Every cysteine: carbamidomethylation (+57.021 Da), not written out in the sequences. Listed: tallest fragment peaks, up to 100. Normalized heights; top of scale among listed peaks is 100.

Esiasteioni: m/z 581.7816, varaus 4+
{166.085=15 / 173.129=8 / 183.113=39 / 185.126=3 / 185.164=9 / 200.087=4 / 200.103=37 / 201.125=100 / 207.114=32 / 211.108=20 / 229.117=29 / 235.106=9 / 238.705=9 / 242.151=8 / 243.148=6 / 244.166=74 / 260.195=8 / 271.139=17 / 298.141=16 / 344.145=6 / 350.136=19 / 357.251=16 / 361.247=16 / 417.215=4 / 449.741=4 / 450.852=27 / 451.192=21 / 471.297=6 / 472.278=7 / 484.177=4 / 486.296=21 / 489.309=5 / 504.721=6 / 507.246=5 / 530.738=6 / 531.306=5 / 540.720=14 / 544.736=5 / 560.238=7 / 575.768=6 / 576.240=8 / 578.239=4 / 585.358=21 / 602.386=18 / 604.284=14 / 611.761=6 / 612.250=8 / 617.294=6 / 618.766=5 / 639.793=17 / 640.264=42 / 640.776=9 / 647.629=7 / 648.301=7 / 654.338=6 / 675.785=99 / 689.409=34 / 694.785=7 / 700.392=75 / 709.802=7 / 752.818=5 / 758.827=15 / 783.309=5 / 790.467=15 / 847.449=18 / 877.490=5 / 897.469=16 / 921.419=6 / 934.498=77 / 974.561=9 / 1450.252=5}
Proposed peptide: AGAAIVGVNCHFDPSTSLQTIK plus a calcium ion in place of two protons (+37.947 Da), site not determined
Match confidence: good, 90%
Measured neutral mass: 2323.097 Da
Fragment matches: [(260.20, "y(2)"), (361.25, "y(3)"), (489.31, "y(4)"), (602.39, "y(5)"), (689.41, "y(6)"), (790.47, "y(7)"), (877.49, "y(8)"), (974.56, "y(9)"), (921.42, "y(16)++"), (647.63, "y(17)+++"), (200.10, "b(3)"), (271.14, "b(4)"), (675.79, "b(13)++"), (471.30, "y(4)-H2O"), (472.28, "y(4)-NH3"), (585.36, "y(5)-NH3"), (758.83, "b(15)-H2O++")]

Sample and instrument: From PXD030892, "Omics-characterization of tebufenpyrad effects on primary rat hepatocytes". The analysed material came from Rattus norvegicus. The study examines how the pesticide and mitochondrial complex I inhibitor tebufenpyrad affects liver cells using proteomics. Primary rat hepatocytes were exposed for 24 hours to tebufenpyrad or a DMSO solvent control in triplicate, and both cell lysates and culture media (secretome) were analysed. Experimental condition: treatment: vehicle (DMSO); dose: 0 µM (1% DMSO); time: 24 h. Enzyme: trypsin. Acquisition was done on Q Exactive.